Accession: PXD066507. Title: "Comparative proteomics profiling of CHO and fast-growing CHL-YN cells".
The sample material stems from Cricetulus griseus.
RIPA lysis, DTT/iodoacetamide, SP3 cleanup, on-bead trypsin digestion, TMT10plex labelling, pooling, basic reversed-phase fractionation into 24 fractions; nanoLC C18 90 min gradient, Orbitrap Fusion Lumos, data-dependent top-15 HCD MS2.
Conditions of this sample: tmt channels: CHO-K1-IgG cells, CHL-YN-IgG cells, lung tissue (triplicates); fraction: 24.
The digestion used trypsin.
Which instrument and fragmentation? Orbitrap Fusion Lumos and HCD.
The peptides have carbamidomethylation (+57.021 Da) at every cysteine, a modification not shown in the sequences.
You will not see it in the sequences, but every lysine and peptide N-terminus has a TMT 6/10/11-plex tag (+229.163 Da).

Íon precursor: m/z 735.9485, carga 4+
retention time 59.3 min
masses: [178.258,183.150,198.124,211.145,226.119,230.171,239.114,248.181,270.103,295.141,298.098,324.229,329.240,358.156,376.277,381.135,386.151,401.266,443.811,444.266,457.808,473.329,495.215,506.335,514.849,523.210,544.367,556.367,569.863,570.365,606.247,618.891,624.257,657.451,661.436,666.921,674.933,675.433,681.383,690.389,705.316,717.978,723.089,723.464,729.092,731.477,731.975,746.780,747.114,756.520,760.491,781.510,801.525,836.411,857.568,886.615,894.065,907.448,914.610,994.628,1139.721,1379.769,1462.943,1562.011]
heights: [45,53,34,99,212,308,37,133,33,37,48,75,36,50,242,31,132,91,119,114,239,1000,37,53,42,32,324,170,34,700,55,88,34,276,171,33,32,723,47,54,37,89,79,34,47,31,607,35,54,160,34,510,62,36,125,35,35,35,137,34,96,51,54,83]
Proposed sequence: VDKLPQPLIVPQCHTVLAPK 0.99
Modified residues: only the fixed ones | Cleavages seen: 18 of 19 | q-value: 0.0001 | Neutral mass: 2939.765 Da
Assigned peaks: {"y1": 376.277, "y2": 473.329, "y3": 544.367, "y4": 657.451, "y5": 756.520, "y6": 857.568, "y7": 994.628, "y10": 1379.769, "y10^2+": 690.389, "b1": 329.240, "b2": 444.266, "b3": 801.525, "b3^2+": 401.266, "b4": 914.610, "b4^2+": 457.808, "b5^2+": 506.335, "b6": 1139.721, "b6^2+": 570.365, "b7^2+": 618.891, "b8^2+": 675.433, "b9": 1462.943, "b9^2+": 731.975, "b10": 1562.011, "b10^2+": 781.510, "b12^2+": 894.065, "b15^3+": 729.092, "y10-H2O^2+": 681.383, "b8-NH3^2+": 666.921, "b9-NH3^2+": 723.464, "a4": 886.615, "internal-LP-CO": 183.150, "internal-PQ-CO": 198.124, "internal-LP": 211.145, "internal-PQ": 226.119, "internal-HT": 239.114, "internal-CH-CO": 270.103, "internal-CH": 298.098, "internal-PLI": 324.229, "internal-PQC": 386.151, "internal-PQCH": 523.210, "internal-PQCHT": 624.257, "cleaved tag": 230.171}